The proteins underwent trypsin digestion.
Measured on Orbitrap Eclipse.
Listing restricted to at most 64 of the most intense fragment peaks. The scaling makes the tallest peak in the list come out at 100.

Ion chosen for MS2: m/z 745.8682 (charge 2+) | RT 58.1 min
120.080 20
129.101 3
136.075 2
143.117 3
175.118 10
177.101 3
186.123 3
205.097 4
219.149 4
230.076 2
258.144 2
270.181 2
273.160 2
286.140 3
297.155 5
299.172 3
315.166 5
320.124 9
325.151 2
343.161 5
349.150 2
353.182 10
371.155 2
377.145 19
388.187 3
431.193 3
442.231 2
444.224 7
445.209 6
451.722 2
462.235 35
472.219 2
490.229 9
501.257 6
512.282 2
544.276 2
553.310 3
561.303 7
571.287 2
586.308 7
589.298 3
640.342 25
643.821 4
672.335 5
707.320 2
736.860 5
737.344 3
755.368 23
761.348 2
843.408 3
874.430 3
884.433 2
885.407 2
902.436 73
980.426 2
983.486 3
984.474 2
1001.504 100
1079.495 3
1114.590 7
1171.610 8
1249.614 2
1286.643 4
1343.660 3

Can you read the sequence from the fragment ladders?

Precursor (2+) at m/z 745.8682: neutral mass 1489.722 Da.

y ions in order from the C-terminus, measured from water plus a proton (19.018):
y1 175.118: +156.100 = R
y? 553.310: +378.192 = residues left unassigned
y? 640.342: +87.032 = S
y? 755.368: +115.026 = D
y? 902.436: +147.068 = F
y? 1001.504: +99.068 = V
y? 1114.590: +113.086 = L/I
y? 1171.610: +57.020 = G
y? 1286.643: +115.033 = D
y? 1343.660: +57.017 = G
Subtracting the last y ion from MH+: 147.07 = F

b ions read from the N-terminal end; the starting point is a proton (1.007):
b2 205.097: +204.090 = perhaps F + G (order unknown)
b3 320.124: +115.027 = D
b4 377.145: +57.021 = G
b5 490.229: +113.084 = L/I
b6 589.298: +99.069 = V

The steps fix FGDGLVFDS[378.192]R, where a mass stands for residues that they leave open. L stands for leucine or isoleucine, which have the same mass.

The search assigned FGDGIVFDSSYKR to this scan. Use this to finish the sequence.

378.192 Da is SYK, whose residues add up to 378.190.
The whole peptide comes to 1489.720 Da, against 1489.722 measured.

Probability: 0.99
Ion assignments:
120.080	immonium F
136.075	immonium Y
175.118	y1
177.101	a2
205.097	b2
230.076	GDG internal
270.181	GIV internal
286.140	DGI internal
320.124	b3
343.161	GDGI internal
349.150	a4
377.145	b4
451.722	y7^2
462.235	a5
472.219	b5-H2O
490.229	b5
501.257	y8^2
553.310	y4
561.303	a6
571.287	b6-H2O
586.308	y10^2
589.298	b6
640.342	y5
643.821	y11^2
672.335	y12^2
736.860	precursor-H2O^2
755.368	y6
884.433	y7-H2O
885.407	y7-NH3
902.436	y7
983.486	y8-H2O
984.474	y8-NH3
1001.504	y8
1114.590	y9
1171.610	y10
1286.643	y11
1343.660	y12